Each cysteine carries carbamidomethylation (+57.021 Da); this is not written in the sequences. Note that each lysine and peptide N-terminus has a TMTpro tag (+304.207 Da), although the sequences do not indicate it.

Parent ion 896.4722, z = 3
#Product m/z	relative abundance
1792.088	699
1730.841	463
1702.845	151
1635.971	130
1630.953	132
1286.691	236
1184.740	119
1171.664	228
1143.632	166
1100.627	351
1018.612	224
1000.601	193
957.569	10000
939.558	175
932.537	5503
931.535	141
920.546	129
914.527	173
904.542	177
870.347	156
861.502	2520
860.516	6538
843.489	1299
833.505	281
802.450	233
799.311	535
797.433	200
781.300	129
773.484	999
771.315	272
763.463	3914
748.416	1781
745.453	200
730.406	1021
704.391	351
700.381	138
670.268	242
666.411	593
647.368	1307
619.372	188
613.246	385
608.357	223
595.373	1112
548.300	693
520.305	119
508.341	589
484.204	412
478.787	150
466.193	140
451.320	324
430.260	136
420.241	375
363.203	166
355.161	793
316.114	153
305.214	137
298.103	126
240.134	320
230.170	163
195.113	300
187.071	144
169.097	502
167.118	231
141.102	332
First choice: DGAVTLAPAADEEGEPPPASGK
Confidence: 0.99
Alternatives: none
Molecular formula: C104[13C]14H189N25[15N]4O41
Precursor mass error: +0.0 ppm
Cleavages seen: 17 of 21
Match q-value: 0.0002
Annotation: {"y7": 957.569, "y6": 860.516, "b7": 932.537, "y5": 763.463, "b6": 861.502, "b5": 748.416, "b4": 647.368, "b6-H2O": 843.489, "y3": 595.373, "b5-H2O": 730.406, "internal PAAD": 355.161, "b3": 548.300, "y4": 666.411, "y2": 508.341, "internal AP": 169.097, "b15": 1730.841, "internal PAADE": 484.204, "internal PAADEE": 613.246, "b1": 420.241, "b9": 1100.627, "internal AP-CO": 141.102, "y1": 451.320, "internal APA": 240.134, "internal PP": 195.113, "a6": 833.505, "b11": 1286.691, "internal PP-CO": 167.118, "b10": 1171.664, "y5-H2O": 745.453, "a4": 619.372, "a7": 904.542, "y7-H2O": 939.558, "b7-H2O": 914.527, "internal PPPA": 363.203, "y9": 1143.632, "internal ADE": 316.114, "a15": 1702.845, "internal AD": 187.071, "cleaved tag": 305.214, "internal ADE-H2O": 298.103, "a3": 520.305}

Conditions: Derived from Rattus norvegicus. Experimental condition: material: hippocampus; time: young adult (8 weeks old at start); tmt mix: ethanol gavage and water gavage rats; fraction: 12. The digest was prepared with trypsin. Instrument | Q Exactive HF.